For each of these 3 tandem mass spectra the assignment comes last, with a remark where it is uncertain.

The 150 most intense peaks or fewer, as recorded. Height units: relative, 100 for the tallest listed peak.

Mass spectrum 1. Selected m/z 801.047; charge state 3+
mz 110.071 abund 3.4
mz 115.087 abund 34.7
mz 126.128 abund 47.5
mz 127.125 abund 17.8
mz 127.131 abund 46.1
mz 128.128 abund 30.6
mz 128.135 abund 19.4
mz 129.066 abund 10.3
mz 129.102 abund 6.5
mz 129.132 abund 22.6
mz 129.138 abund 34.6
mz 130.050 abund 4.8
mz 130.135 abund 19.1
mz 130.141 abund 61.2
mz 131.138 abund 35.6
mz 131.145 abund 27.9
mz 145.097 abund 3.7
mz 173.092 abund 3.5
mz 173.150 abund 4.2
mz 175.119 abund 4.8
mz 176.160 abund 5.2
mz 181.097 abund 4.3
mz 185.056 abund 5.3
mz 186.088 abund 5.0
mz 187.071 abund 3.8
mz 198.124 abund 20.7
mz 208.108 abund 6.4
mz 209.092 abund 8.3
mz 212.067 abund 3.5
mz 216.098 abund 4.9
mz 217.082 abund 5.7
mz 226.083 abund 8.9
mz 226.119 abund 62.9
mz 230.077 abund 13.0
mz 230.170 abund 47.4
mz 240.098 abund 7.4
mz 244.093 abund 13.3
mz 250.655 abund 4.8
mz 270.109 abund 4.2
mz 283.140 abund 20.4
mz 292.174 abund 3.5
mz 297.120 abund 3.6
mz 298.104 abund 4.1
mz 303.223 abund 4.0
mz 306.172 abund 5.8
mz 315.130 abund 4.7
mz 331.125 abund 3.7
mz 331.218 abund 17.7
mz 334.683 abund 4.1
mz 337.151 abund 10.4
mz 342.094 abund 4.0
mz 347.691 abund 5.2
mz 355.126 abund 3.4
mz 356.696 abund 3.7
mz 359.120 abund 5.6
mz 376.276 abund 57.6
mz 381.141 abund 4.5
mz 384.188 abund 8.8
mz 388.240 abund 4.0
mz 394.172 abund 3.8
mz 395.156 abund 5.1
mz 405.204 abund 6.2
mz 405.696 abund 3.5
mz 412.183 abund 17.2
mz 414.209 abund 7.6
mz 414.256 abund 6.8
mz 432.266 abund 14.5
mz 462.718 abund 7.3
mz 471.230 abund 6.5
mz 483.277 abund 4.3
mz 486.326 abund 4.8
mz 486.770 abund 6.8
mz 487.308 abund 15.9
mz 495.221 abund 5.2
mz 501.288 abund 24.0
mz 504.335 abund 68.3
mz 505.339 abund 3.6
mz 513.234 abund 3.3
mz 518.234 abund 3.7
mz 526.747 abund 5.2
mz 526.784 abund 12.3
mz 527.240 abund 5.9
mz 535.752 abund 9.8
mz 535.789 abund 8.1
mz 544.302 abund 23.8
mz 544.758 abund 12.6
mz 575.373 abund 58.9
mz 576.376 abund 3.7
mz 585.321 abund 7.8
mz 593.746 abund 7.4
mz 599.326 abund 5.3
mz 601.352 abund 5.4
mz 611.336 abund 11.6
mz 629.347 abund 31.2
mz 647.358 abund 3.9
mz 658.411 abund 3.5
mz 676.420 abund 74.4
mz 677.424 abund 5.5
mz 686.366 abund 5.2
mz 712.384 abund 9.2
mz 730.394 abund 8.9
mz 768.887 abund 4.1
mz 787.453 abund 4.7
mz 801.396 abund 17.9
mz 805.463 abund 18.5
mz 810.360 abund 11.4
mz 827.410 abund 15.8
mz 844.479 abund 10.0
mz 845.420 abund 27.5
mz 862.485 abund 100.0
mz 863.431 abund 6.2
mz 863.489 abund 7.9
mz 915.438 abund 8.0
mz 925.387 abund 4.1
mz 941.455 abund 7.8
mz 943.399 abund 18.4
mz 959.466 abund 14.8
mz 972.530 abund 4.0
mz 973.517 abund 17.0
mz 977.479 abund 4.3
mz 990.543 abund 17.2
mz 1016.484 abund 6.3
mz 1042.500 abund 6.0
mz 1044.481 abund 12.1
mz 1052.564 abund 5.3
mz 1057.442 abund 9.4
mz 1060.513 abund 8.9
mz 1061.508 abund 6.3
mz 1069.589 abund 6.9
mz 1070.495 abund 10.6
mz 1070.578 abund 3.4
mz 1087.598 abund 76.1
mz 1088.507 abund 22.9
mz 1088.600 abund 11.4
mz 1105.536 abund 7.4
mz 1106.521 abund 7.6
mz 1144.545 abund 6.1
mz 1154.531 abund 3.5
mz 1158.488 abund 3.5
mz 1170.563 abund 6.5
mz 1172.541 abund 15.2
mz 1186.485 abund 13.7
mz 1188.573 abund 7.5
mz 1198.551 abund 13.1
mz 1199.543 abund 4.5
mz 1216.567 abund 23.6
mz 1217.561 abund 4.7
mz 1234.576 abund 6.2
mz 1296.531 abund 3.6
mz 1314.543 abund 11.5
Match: [+229.1629]-TTS[+79.9663]QTDNEQPQGETAQK[+229.1629]
Confidence in the match: 0.95
Formula: C89[13C]8H160N25[15N]2O41P
From protein: LD30155p (lost, Q9VN21)
Peak identities: reporter ion at 126.128, reporter ion at 127.125, reporter ion at 127.131, reporter ion at 128.128, reporter ion at 128.135, reporter ion at 129.132, reporter ion at 129.138, reporter ion at 130.135, reporter ion at 130.141, reporter ion at 131.138, reporter ion at 131.145, internal TA-CO at 145.097, internal TA at 173.092, internal QG at 186.088, internal GE at 187.071, internal QP-CO at 198.124, internal NE-CO at 216.098, internal TD at 217.082, internal NE-H2O at 226.083, internal QP at 226.119, internal DN at 230.077, tag ion at 230.170, internal NE at 244.093, internal PQG at 283.140, internal QGE-H2O at 297.120, a1 at 303.223, internal QGE at 315.130, internal TDN at 331.125, b1 at 331.218, internal DNE at 359.120, y1 at 376.276, internal PQGE at 412.183, b2-H2O at 414.256, b2 at 432.266, y2-H2O at 486.326, y7-H2O++ at 486.770, y2-NH3 at 487.308, b3-H3PO4 at 501.288, y2 at 504.335, y2 13C at 505.339, internal PQGET at 513.234, y8-NH3++ at 535.789, y8++ at 544.302, y3 at 575.373, y3 13C at 576.376, y9-H2O++ at 599.326, b4-H3PO4 at 629.347, y4-H2O at 658.411, y4 at 676.420, y4 13C at 677.424, b5-H3PO4 at 730.394, y5-H2O at 787.453, y5 at 805.463, b5-H2O at 810.360, y6-H2O at 844.479, b6-H3PO4 at 845.420, y6 at 862.485, y6 13C at 863.489, b6-H2O at 925.387, b6 at 943.399, b7-H3PO4 at 959.466, y7-H2O at 972.530, y7-NH3 at 973.517, y7 at 990.543, b7 at 1057.442, y8-H2O at 1069.589, y8-NH3 at 1070.578, y8 at 1087.598, b8-H3PO4 at 1088.507, y8 13C at 1088.600, a8 at 1158.488, b8 at 1186.485, b9-H3PO4 at 1216.567, b9-H3PO4 13C at 1217.561, b9-H2O at 1296.531, b9 at 1314.543

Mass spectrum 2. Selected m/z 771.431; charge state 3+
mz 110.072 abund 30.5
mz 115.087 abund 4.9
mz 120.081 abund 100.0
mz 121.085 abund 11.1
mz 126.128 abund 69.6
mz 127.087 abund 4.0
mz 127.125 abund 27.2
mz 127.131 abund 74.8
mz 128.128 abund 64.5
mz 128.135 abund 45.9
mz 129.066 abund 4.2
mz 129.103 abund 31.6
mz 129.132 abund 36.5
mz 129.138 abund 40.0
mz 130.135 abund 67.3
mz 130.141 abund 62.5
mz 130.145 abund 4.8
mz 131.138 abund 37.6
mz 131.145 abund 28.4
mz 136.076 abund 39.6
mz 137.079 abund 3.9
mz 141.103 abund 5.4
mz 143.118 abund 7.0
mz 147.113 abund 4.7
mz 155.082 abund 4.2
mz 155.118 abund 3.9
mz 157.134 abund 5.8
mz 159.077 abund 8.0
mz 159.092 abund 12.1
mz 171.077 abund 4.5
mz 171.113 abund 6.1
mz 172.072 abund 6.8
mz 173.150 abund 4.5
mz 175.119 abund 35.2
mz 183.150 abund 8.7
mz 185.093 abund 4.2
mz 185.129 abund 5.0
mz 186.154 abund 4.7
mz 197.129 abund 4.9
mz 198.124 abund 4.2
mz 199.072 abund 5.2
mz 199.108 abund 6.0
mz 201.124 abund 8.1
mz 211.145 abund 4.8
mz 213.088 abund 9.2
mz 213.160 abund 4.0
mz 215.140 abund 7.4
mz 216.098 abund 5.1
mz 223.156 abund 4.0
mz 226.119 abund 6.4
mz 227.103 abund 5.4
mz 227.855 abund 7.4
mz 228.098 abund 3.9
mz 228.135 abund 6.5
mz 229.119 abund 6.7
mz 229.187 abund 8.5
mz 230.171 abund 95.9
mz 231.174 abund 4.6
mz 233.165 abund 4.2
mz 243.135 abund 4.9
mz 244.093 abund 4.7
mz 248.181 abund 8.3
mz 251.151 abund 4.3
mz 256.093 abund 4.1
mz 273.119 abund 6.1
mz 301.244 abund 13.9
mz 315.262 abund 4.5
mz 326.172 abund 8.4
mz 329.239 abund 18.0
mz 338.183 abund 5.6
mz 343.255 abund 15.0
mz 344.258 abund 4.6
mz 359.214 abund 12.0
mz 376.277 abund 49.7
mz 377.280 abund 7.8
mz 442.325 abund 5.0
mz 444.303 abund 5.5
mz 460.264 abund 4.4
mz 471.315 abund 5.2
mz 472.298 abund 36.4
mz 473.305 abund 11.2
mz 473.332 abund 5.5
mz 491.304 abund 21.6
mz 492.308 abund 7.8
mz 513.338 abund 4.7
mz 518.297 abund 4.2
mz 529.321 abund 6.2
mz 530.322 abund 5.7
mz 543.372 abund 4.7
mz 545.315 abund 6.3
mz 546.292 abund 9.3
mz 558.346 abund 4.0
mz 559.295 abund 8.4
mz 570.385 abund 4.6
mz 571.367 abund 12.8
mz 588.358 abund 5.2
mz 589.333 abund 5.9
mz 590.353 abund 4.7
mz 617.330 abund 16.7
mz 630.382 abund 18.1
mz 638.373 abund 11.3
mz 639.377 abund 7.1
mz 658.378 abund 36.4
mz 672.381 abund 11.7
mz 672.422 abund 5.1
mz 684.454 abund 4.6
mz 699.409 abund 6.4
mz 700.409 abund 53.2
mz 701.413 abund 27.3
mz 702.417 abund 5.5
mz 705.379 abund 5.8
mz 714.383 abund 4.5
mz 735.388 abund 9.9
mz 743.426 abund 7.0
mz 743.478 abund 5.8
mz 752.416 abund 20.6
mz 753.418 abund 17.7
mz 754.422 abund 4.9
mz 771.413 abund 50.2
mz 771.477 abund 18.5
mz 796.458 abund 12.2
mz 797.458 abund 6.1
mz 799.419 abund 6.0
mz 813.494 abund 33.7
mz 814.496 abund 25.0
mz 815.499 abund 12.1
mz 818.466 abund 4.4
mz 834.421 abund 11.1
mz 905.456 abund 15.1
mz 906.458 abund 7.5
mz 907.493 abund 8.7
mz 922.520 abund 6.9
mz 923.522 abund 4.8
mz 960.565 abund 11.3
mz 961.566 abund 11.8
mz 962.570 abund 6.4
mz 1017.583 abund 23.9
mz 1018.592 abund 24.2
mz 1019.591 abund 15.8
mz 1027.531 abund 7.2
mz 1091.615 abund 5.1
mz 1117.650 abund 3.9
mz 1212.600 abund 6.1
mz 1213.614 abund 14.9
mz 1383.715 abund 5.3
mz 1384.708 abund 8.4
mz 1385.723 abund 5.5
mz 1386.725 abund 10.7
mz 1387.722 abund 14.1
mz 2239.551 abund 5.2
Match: [+229.1629]-LEVELFGVGNTGINFDK[+229.1629] with an M+2 precursor
Confidence in the match: 0.99
Formula: C100[13C]8H170N22[15N]2O31
Peak identities: imm F at 120.081, imm F 13C at 121.085, reporter ion at 126.128, reporter ion at 127.125, reporter ion at 127.131, reporter ion at 128.128, reporter ion at 128.135, reporter ion at 129.132, reporter ion at 129.138, reporter ion at 130.135, reporter ion at 130.141, reporter ion at 130.145, reporter ion at 131.138, reporter ion at 131.145, tag ion at 230.171, tag ion 13C at 231.174, internal GNT at 273.119, a1 at 315.262, b1 at 343.255, b1 13C at 344.258, y1 at 376.277, y1 13C at 377.280, a2 at 444.303, b2 at 472.298, b2 13C at 473.305, y2 at 491.304, y2 13C at 492.308, a3 at 543.372, b3 at 571.367, y3 at 638.373, y3 13C at 639.377, b4 at 700.409, b4 13C at 701.413, b4 13C2 at 702.417, y4-NH3 at 735.388, y4 at 752.416, y4 13C at 753.418, y4 13C2 at 754.422, b5 at 813.494, b5 13C at 814.496, b5 13C2 at 815.499, y6 at 922.520, y6 13C at 923.522, b6 at 960.565, b6 13C at 961.566, b6 13C2 at 962.570, b7 at 1017.583, b7 13C at 1018.592, b7 13C2 at 1019.591

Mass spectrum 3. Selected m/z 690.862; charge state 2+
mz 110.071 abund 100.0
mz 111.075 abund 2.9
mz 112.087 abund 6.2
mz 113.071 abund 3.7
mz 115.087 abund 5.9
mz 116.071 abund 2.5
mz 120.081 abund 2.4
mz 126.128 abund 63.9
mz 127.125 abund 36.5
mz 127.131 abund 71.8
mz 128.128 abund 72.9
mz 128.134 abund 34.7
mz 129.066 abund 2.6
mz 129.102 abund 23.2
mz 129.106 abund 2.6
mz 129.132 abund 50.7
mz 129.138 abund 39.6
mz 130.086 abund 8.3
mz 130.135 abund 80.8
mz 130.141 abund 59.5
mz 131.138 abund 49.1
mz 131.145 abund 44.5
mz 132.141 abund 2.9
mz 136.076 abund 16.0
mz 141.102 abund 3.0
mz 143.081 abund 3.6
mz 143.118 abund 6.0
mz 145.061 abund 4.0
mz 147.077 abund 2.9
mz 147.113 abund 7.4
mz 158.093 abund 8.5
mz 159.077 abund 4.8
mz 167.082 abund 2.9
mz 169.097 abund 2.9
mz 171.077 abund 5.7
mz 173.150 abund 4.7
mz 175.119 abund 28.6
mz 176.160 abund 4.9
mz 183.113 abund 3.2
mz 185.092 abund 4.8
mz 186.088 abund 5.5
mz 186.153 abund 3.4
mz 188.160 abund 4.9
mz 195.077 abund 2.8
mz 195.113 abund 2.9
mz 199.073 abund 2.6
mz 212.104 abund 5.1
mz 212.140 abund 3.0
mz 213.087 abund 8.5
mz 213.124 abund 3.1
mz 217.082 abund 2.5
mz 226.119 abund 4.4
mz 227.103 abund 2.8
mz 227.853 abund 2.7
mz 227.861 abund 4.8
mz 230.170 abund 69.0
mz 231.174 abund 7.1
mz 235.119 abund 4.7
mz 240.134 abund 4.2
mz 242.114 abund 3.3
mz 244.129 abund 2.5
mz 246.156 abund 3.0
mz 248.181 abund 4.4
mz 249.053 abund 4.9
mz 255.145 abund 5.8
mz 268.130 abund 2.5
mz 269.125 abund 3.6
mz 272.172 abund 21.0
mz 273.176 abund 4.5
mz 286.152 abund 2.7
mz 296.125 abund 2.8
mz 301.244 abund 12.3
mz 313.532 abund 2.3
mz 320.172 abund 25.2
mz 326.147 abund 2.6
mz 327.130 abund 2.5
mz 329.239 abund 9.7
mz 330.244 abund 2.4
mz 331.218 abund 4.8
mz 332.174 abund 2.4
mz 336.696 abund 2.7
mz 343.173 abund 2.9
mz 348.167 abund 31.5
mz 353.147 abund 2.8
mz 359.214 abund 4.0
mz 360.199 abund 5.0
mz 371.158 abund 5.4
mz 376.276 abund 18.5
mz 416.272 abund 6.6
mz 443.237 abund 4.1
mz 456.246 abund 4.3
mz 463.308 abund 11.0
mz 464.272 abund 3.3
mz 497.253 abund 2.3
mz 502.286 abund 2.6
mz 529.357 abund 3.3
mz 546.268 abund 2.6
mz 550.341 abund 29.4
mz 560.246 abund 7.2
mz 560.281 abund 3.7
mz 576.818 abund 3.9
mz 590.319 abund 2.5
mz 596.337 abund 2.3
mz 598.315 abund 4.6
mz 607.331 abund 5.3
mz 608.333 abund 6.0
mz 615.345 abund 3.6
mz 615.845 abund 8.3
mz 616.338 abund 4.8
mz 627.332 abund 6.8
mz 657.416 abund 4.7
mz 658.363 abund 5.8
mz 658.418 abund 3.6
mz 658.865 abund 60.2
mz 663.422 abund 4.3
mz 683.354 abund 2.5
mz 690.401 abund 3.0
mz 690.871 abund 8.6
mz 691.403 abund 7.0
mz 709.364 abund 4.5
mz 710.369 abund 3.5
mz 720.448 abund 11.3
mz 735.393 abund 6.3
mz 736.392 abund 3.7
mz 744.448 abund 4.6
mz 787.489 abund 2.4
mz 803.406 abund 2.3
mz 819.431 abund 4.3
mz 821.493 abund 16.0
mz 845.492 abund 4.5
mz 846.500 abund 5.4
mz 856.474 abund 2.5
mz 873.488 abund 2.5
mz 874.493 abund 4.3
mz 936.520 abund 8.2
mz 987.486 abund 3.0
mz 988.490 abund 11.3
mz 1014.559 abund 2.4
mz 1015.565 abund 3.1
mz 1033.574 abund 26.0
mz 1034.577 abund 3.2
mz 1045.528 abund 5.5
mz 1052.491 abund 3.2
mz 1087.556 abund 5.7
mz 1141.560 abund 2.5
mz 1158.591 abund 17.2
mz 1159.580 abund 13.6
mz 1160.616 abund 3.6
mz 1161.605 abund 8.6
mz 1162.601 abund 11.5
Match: [+229.1629]-VSLQSEM[+15.9949]GQR with an M+1 precursor
Confidence in the match: 0.75
Other possibilities: another sequence or form (confidence 0.25)
Peak identities: imm R-NH3 at 112.087, reporter ion at 126.128, reporter ion at 127.125, reporter ion at 127.131, reporter ion at 128.128, reporter ion at 128.134, reporter ion at 129.132, reporter ion at 129.138, reporter ion at 130.135, reporter ion at 130.141, reporter ion at 131.138, reporter ion at 131.145, reporter ion 13C at 132.141, y1-NH3 at 158.093, y1 at 175.119, tag ion at 230.170, tag ion 13C at 231.174, y2-NH3 at 286.152, a1 at 301.244, b1 at 329.239, b1 13C at 330.244, y3-NH3 at 343.173, y3 at 360.199, b2 at 416.272, y4-CH4SO at 443.237, b3 at 529.357, b4 at 657.416, prec-CH4SO++ at 658.363, b4 13C at 658.418, prec-CH4SO++ 13C at 658.865, b5 at 744.448, a6 at 845.492, a6 13C at 846.500, b6 at 873.488, b6 13C at 874.493, y9-CH4SO at 987.486, y9-CH4SO 13C at 988.490

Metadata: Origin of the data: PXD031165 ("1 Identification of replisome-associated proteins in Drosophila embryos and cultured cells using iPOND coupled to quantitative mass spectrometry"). The sample was sourced from Drosophila melanogaster. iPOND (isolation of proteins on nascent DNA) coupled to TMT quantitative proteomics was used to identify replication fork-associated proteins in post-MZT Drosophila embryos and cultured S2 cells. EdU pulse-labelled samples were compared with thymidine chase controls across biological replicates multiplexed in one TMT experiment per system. Sample details: extract: iPOND streptavidin pull-down of EdU-labelled nascent chromatin; multiplexed conditions: EdU pulse and thymidine chase replicates. Enzyme used for proteolysis: trypsin. The method of fragmentation was HCD.